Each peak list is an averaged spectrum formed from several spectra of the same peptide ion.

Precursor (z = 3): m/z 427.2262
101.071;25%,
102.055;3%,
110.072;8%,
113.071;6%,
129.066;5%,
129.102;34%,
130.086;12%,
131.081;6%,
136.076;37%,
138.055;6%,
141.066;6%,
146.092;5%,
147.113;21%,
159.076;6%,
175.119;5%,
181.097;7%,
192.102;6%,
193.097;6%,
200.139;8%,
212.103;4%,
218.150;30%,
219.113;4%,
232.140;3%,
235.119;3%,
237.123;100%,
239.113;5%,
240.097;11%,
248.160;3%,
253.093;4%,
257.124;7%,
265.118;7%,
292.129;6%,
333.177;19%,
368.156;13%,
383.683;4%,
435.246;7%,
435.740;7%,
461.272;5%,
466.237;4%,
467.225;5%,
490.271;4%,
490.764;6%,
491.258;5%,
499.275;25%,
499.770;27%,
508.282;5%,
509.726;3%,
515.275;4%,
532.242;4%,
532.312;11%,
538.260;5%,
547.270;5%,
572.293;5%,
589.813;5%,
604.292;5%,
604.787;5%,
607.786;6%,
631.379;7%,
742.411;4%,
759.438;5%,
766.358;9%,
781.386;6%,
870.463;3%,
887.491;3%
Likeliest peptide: TYQQQVAKN(+0.98)AK
Conf.: 99%
Mods: deamidation on N9
Elemental formula: C55H90N16O19
Intensity explained: 62%
Bond coverage: 10 of 10
Source protein: Serine hydroxymethyltransferase (glyA, P0A825)
Location: 286-296
Residues whose order the peaks leave open: none
Fragment assignments: 101.071 (immonium Q), 129.102 (y1-H2O), 130.086 (y1-NH3), 136.076 (immonium Y), 147.113 (y1), 200.139 (y2-H2O), 218.150 (y2), 237.123 (a2), 257.124 (internal-QQ), 265.118 (b2), 292.129 (internal-YQ), 333.177 (y3), 435.740 (y8-NH3 2+), 461.272 (y4), 499.770 (y9-NH3 2+), 508.282 (y9 2+), 515.275 (y5-NH3), 532.312 (y5), 589.813 (y10 2+), 631.379 (y6), 742.411 (y7-NH3), 759.438 (y7), 870.463 (y8-NH3), 887.491 (y8)

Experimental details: Sample: Escherichia coli. The experiment used HCD for fragmentation.